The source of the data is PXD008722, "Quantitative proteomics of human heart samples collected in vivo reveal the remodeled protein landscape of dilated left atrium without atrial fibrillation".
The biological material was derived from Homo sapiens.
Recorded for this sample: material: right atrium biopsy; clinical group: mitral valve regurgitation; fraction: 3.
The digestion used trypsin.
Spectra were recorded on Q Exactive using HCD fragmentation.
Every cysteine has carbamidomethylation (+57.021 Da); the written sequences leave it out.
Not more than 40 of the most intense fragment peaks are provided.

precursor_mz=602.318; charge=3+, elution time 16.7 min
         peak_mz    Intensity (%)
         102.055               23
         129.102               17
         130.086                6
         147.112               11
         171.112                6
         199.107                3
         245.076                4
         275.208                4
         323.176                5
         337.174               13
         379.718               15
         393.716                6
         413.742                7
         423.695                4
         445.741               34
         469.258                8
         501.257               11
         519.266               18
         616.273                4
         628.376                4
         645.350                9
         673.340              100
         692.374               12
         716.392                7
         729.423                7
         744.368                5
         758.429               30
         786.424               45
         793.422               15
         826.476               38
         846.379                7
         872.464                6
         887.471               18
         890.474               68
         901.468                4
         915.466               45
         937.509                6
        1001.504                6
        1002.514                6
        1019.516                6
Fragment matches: 673.340 is b7, 890.474 is y8, 786.424 is b8, 915.466 is b9, 826.476 is y8-CH4SO, 445.741 is y8++, 758.429 is a8, 102.055 is imm E, 887.471 is a9, 519.266 is b5, 129.102 is y1-H2O, 793.422 is y7, 337.174 is b7++, 692.374 is y6, 147.112 is y1, 501.257 is b5-H2O, 413.742 is y8-CH4SO++, 729.423 is y7-CH4SO, 1002.514 is y9-H2O 13C, 1019.516 is y9, 130.086 is y1-NH3, 872.464 is y8-H2O, 393.716 is b8++, 1001.504 is y9-H2O, 171.112 is GI internal, 628.376 is y6-CH4SO, 275.208 is y2, 616.273 is PTGNM[Oxidation]V internal, 199.107 is PT internal
Candidates:
1. ARAYGPGIEPTGNM[Oxidation]VKK	0.99
Modifications: oxidation on M14; Matched intensity: 88%; Backbone bonds with an ion: 8 of 16; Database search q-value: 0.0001; Source protein: Filamin-A (FLNA, P21333); Position in protein: 284-300; Species: Homo sapiens